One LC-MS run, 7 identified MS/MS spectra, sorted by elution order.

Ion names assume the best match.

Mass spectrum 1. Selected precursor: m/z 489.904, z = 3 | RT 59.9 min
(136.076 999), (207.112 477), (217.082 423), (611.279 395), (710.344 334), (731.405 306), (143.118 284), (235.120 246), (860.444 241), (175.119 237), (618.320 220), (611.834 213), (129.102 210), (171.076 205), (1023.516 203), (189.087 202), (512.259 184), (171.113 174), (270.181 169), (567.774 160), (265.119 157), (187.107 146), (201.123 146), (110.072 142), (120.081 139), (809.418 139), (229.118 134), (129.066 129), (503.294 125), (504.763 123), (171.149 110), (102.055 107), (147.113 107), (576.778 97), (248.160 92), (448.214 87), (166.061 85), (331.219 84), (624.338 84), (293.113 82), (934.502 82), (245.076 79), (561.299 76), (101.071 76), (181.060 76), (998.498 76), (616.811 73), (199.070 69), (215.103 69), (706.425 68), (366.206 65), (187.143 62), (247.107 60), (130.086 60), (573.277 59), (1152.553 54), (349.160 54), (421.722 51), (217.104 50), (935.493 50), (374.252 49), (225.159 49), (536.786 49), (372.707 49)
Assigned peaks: 102.055 = imm E, 136.076 = imm Y, 175.119 = y(1), 189.087 = a(2), 199.070 = b(2)-H2O, 217.082 = b(2), 366.206 = y(6)^2, 374.252 = y(3), 421.722 = y(7)-H2O^2, 503.294 = y(4), 512.259 = y(8)^2, 567.774 = y(9)-H2O^2, 576.778 = y(9)^2, 618.320 = y(5), 731.405 = y(6), 860.444 = y(7), 1023.516 = y(8), 1152.553 = y(9)
Peptide call: TDVEYELDEKAR
Match confidence: secure, 99%
Alternatives: none
Theoretical neutral mass: 1466.6889 Da
Backbone bonds with an ion: 9 of 11
Further peaks fit a co-eluting peptide: GIVVYTGDR, 2+, precursor 490.26. Ions: 171.113 = b(2), 270.181 = b(3), 448.214 = y(4), 611.279 = y(5), 710.344 = y(6), 809.418 = y(7)

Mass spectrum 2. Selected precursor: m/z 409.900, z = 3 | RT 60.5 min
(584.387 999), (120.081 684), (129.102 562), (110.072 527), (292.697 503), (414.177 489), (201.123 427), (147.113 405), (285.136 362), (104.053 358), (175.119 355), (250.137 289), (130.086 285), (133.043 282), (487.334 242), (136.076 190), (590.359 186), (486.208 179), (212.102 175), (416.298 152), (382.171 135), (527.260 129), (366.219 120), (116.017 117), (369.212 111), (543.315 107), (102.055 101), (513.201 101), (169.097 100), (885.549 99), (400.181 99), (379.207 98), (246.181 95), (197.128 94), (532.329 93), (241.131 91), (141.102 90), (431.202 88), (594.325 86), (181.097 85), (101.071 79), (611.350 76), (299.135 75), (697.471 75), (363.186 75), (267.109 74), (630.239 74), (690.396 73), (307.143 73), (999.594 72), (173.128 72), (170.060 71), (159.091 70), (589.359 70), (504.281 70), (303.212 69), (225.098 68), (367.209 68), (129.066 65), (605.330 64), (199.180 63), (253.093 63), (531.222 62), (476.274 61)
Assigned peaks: 104.053 = imm M, 175.119 = y(1), 292.697 = y(5)^2, 299.135 = internal PNS, 303.212 = y(2), 366.219 = y(10)^3, 400.181 = internal PNST, 416.298 = y(3), 487.334 = y(4), 531.222 = b(5), 584.387 = y(5), 697.471 = y(6), 885.549 = y(8), 999.594 = y(9)
Peptide call: MPNSTIPALKR
Match confidence: secure, 99%
Alternatives: none
Theoretical neutral mass: 1226.6805 Da
Backbone bonds with an ion: 9 of 10
Species: Mus musculus

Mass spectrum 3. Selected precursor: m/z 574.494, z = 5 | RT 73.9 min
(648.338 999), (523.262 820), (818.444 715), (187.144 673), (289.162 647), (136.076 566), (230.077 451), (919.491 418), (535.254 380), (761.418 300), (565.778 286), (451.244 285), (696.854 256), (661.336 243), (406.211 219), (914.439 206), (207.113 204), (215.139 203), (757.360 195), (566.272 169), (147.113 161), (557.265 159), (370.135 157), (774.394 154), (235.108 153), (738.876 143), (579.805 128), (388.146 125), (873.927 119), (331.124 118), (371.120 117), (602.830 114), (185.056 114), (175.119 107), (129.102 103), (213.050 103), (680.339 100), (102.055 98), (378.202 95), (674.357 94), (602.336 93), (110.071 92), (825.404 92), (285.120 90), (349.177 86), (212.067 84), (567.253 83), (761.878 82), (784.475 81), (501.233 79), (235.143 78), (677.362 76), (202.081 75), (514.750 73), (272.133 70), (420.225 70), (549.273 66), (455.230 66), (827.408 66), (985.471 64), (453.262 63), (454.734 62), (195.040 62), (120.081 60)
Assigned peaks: 102.055 = imm E, 110.071 = imm H, 136.076 = imm Y, 175.119 = y(1), 187.144 = a(2), 215.139 = b(2), 272.133 = y(2)-NH3, 289.162 = y(2), 349.177 = y(8)^3, 378.202 = b(3), 420.225 = internal PPPGA, 514.750 = y(8)-NH3^2, 523.262 = y(8)^2, 579.805 = y(9)^2, 661.336 = y(10)^2, 674.357 = b(13)^2, 696.854 = y(11)^2, 738.876 = b(14)^2, 757.360 = internal PQRYPD, 774.394 = b(15)^2, 825.404 = y(14)^2, 873.927 = y(15)^2
Peptide call: TIYVGHKEPPPGAEAYIPQRYPDNR
Match confidence: secure, 99%
Alternatives: none
Theoretical neutral mass: 2867.4355 Da
Backbone bonds with an ion: 11 of 24
Further peaks fit a co-eluting peptide: DNTGILEC[Carbamidomethyl]VK, 2+, precursor 574.78. Ions: 147.113 = y(1), 230.077 = b(2), 331.124 = b(3), 388.146 = b(4), 406.211 = y(3), 501.233 = b(5), 535.254 = y(4), 648.338 = y(5), 761.418 = y(6), 818.444 = y(7), 919.491 = y(8)

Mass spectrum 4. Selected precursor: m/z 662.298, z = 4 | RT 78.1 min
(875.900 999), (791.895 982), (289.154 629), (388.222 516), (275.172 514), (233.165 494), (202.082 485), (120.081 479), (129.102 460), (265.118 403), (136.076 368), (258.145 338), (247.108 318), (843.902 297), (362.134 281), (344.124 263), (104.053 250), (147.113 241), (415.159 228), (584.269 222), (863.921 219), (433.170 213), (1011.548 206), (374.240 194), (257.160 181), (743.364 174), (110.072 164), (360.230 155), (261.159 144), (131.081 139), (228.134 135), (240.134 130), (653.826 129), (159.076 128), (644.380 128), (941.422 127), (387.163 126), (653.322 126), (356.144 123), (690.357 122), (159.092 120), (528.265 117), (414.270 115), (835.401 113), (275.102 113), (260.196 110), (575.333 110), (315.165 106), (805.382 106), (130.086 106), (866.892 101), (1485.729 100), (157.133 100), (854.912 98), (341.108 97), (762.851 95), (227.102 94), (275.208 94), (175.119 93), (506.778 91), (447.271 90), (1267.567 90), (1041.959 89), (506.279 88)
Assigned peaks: 104.053 = imm M, 129.102 = y(1)-H2O, 130.086 = y(1)-NH3, 136.076 = imm Y, 147.113 = y(1), 159.092 = imm W, 265.118 = a(2), 275.102 = b(2)-H2O, 275.208 = y(2), 315.165 = internal LSN, 356.144 = internal PEE, 362.134 = b(3)-H2O, 433.170 = b(4)-H2O, 575.333 = y(4), 584.269 = y(14)^3, 690.357 = y(5), 762.851 = y(12)^2, 805.382 = y(6), 843.902 = y(14)-CH4SO^2, 866.892 = y(14)-H2O^2, 875.900 = y(14)^2, 941.422 = y(15)^2, 1041.959 = y(17)^2, 1267.567 = y(10)
Peptide call: EYSALSNMPEEKSEM[Oxidation]VDDNWKK
Match confidence: probable, 90%
Alternatives: none
Theoretical neutral mass: 2645.1625 Da
Backbone bonds with an ion: 10 of 21
Species: Mus musculus

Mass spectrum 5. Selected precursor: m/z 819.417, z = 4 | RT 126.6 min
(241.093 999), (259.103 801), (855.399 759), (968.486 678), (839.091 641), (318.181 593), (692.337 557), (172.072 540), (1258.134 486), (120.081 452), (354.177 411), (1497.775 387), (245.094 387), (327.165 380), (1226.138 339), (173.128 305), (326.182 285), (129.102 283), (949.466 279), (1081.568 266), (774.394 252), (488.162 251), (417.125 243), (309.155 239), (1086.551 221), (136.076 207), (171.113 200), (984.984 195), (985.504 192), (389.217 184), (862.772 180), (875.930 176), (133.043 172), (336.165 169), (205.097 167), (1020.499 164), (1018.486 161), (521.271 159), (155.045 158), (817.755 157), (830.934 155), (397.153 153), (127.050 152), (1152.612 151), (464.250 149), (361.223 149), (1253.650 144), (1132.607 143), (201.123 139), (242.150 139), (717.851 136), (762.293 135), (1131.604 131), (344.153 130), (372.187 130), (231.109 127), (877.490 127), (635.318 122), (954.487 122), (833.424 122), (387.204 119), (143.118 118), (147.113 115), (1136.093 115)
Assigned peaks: 120.081 = imm F, 129.102 = y(1)-H2O, 136.076 = imm Y, 143.118 = internal GL-CO, 147.113 = y(1), 155.045 = b(2)-NH3, 171.113 = internal GL, 172.072 = b(2), 173.128 = internal SI-CO, 201.123 = internal SI, 205.097 = internal FG, 231.109 = a(3), 241.093 = b(3)-H2O, 242.150 = internal GLA, 245.094 = internal PM[Oxidation], 259.103 = b(3), 318.181 = internal IFG, 354.177 = b(4)-H2O, 372.187 = b(4), 389.217 = internal FGLA, 464.250 = y(4), 521.271 = y(5), 635.318 = y(6), 692.337 = y(7), 839.091 = y(23)^3, 855.399 = y(8), 862.772 = y(24)^3, 877.490 = y(16)^2, 968.486 = y(9), 1081.568 = y(10), 1086.551 = y(20)^2, 1136.093 = y(21)^2, 1152.612 = y(11), 1226.138 = y(23)-CH4SO^2, 1253.650 = y(12), 1258.134 = y(23)^2, 1497.775 = y(14)
Peptide call: GNSIFGLAPM[Oxidation]VSDTDKKPFTAILYGNGPGYK
Match confidence: secure, 99%
Alternatives: none
Theoretical neutral mass: 3273.6380 Da
Backbone bonds with an ion: 19 of 30

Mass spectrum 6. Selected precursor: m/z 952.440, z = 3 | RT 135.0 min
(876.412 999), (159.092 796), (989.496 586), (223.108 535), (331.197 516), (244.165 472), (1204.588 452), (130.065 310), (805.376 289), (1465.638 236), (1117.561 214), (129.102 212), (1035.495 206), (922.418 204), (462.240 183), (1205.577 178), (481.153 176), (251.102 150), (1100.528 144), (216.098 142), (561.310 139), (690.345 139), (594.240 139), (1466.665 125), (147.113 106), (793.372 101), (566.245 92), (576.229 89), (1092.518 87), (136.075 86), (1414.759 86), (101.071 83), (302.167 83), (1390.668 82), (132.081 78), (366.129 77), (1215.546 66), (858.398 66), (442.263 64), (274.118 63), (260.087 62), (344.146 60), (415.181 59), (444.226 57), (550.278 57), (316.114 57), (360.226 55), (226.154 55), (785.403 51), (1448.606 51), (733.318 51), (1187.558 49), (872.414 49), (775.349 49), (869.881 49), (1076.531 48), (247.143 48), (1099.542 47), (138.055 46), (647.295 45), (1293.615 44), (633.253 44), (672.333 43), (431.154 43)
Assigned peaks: 101.071 = imm Q, 129.102 = y(1)-H2O, 136.075 = imm Y, 147.113 = y(1), 159.092 = imm W, 216.098 = internal SQ, 223.108 = a(2), 226.154 = y(2)-H2O, 244.165 = y(2), 251.102 = b(2), 260.087 = internal SGD, 274.118 = internal WS, 316.114 = internal ADE, 331.197 = y(3), 344.146 = internal DDL, 366.129 = b(3), 415.181 = internal ADEV, 442.263 = internal LKAE, 444.226 = y(4)-H2O, 462.240 = y(4), 481.153 = b(4), 550.278 = y(10)-H2O^2, 561.310 = y(5), 566.245 = a(5), 576.229 = b(5)-H2O, 594.240 = b(5), 647.295 = b(12)^2, 672.333 = y(6)-H2O, 690.345 = y(6), 733.318 = b(14)^2, 793.372 = b(7), 805.376 = y(7), 858.398 = y(8)-H2O, 869.881 = b(16)^2, 876.412 = y(8), 922.418 = b(8), 989.496 = y(9), 1035.495 = b(9), 1092.518 = b(10), 1099.542 = y(10)-H2O, 1100.528 = y(10)-NH3, 1117.561 = y(10), 1187.558 = y(11)-NH3, 1204.588 = y(11), 1390.668 = y(12), 1448.606 = b(14)-NH3, 1465.638 = b(14)
Peptide call: SYDDLKAELGNSGDWSQIADEVMSPK
Match confidence: secure, 99%
Alternatives: none
Theoretical neutral mass: 2854.2967 Da
Backbone bonds with an ion: 21 of 25
Species: Mus musculus

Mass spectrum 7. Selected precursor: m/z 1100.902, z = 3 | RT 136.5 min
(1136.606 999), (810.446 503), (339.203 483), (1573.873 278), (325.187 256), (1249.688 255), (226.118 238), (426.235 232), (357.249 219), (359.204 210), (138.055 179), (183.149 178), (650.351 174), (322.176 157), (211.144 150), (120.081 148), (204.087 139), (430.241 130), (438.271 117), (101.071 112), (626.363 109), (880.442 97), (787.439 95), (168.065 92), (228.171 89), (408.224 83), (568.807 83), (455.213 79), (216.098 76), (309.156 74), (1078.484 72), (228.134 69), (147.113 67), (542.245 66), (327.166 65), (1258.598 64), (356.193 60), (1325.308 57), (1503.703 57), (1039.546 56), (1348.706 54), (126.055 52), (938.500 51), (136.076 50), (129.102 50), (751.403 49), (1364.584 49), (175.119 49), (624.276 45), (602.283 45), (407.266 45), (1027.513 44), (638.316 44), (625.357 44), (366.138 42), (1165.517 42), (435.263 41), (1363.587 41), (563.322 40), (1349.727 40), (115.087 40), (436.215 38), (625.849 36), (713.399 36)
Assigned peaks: 101.071 = imm Q, 120.081 = imm F, 175.119 = y(1), 183.149 = internal IP-CO, 211.144 = internal IP, 216.098 = internal QS, 226.118 = internal QP, 228.134 = internal QV, 309.156 = internal PTQ-H2O, 322.176 = b(3), 325.187 = internal PQV, 327.166 = internal PTQ, 339.203 = internal PLQ, 359.204 = y(3), 407.266 = a(4), 426.235 = internal PLQS, 430.241 = y(4), 435.263 = b(4), 438.271 = internal PQVL, 455.213 = internal PDLE, 563.322 = b(5), 568.807 = y(11)^2, 602.283 = internal PDLEF, 626.363 = y(6), 638.316 = internal PLQSPD, 650.351 = b(6), 713.399 = y(7), 787.439 = y(15)^2, 810.446 = y(8), 938.500 = y(9), 1039.546 = y(10), 1136.606 = y(11), 1249.688 = y(12), 1573.873 = y(15)
Peptide call: [Gln->pyro-Glu]-QIPLQSPDLEFGSGFQPQVLPTQPSPVAPSR
Match confidence: secure, 99%
Alternatives: none
Theoretical neutral mass: 3299.6826 Da
Backbone bonds with an ion: 15 of 30
Species: Mus musculus

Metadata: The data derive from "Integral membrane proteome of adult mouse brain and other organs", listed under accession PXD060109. Species of origin: Mus musculus. The sample: genotype: wild type; material: kidney; extract: integral membrane fraction (carbonate-extracted); time: adult. Proteins were proteolysed with trypsin.